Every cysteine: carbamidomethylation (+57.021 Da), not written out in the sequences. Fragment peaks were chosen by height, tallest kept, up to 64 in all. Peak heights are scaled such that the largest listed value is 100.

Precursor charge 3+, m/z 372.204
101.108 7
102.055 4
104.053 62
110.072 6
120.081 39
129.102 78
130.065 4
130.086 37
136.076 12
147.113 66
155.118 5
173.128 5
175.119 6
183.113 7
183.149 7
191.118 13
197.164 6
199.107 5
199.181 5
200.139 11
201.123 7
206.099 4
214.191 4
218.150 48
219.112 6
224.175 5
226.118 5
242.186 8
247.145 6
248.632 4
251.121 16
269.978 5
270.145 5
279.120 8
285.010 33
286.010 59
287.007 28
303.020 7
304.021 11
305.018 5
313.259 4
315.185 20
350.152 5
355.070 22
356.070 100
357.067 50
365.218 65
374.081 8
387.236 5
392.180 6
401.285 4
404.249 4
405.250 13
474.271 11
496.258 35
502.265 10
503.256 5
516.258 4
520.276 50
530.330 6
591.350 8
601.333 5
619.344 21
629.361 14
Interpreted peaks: a(1) at 101.108, Imm-M at 104.053, Imm-F at 120.081, y(1)-H2O at 129.102, y(1)-NH3 at 130.086, Imm-Y at 136.076, y(1) at 147.113, y(3)^2 at 183.113, FA-CO internal at 191.118, y(2)-H2O at 200.139, y(2)-NH3 at 201.123, a(2) at 214.191, y(2) at 218.150, FA internal at 219.112, b(2)-H2O at 224.175, b(2) at 242.186, y(4)^2 at 248.632, MFA internal at 350.152, y(3) at 365.218, b(3)-H2O at 387.236, LYN[Deamidated] internal at 392.180, b(3) at 405.250, y(4) at 496.258, b(4)-H2O at 502.265, b(4) at 520.276, a(5) at 591.350, b(5)-H2O at 601.333, b(5) at 619.344
Top candidate: KLYN[Deamidated]VMFAK
Estimated confidence: 99%
Modified residues: deamidation on N4; Formula: C53H83N11O13S; Explained intensity: 56%; Source protein: A-kinase anchor protein 3 (AKAP3, O75969); Protein's organism: Homo sapiens; Measured neutral mass: 1113.590 Da

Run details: Origin (species): Homo sapiens. Sample conditions: material: ejaculated spermatozoa. Enzyme: trypsin. Peptides were fragmented with HCD.